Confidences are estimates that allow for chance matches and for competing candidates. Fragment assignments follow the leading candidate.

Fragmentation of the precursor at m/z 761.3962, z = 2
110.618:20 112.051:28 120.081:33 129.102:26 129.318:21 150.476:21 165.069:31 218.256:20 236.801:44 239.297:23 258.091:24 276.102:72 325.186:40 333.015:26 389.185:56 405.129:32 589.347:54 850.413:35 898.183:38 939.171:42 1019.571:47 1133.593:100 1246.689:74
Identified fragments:
589.347 y5
1019.571 y9
1133.593 y10
1246.689 y11
276.102 b2
389.185 b3
129.102 y1-H2O
258.091 b2-H2O
325.186 b3-CH4SO
Proposed peptide: M(ox)QLNSTEISELIK
Conf.: 90%
Other candidates: none close
PTMs: oxidation on M1
Precursor mass error: +1.5 ppm
Matched intensity: 54%
Backbone bonds with an ion: 4 of 12
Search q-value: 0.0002
Observed mass: 1520.778 Da

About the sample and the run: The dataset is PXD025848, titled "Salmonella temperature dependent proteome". The material is from Salmonella enterica subsp. enterica serovar Typhimurium str. 14028S. Sample details: strain: 14028s (NCTC 12023); genotype: wild type; material: whole cell lysate; treatment: growth temperature 20 °C; medium: LB medium. The protein sample was treated with trypsin for digestion. The peptides were measured on Q Exactive.